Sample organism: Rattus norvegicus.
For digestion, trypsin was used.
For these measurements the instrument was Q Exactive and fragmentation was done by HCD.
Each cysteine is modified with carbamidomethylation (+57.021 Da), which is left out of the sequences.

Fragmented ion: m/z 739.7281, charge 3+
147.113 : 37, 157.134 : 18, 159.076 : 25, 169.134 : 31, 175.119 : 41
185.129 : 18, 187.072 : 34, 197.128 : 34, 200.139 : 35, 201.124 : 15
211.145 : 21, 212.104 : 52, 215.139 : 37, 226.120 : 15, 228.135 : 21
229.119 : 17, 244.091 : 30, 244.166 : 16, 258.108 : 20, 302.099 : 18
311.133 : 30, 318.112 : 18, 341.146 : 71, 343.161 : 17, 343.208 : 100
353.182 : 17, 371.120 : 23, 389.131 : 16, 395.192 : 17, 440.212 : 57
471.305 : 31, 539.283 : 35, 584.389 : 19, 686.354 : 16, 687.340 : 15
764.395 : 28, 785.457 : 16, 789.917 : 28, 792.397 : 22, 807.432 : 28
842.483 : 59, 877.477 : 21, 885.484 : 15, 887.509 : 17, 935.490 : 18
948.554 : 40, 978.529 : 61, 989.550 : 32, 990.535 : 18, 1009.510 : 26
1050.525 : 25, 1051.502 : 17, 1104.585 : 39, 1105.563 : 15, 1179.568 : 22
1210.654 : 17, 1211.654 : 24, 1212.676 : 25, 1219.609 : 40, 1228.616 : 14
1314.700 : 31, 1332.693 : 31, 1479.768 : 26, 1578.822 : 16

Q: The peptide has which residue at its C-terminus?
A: Arginine (R)

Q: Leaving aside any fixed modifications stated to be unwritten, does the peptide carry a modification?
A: No, none to report.

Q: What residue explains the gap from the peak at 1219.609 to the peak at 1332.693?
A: A residue mass of 113.084, that of leucine or isoleucine (L/I), matches the observed gap of 113.084.

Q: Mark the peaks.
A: 175.119 [y1], 200.139 [b2], 341.146 [int PNE], 343.161 [int NEV], 343.208 [y3], 440.212 [int PNEV], 471.305 [y4], 539.283 [int PNEVV], 584.389 [y5], 686.354 [int PNEVVF], 785.457 [y7], 789.917 [y14 2+], 842.483 [y8], 885.484 [b8], 989.550 [y9], 1009.510 [y18 2+], 1104.585 [y10], 1219.609 [y11], 1228.616 [b11], 1314.700 [y12-H2O], 1332.693 [y12], 1479.768 [y13], 1578.822 [y14]

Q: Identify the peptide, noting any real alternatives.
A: AKPNEVVFLDDFGSNLKPAR
Assignment confidence: very strong, 99%
Likely also present: LHDINAQM(ox)VEDQGFLDSLR/3 at m/z 739.69, with 792.397 [b7], 807.432 [y7], 935.490 [y8], 1050.525 [y9], 1179.568 [y10]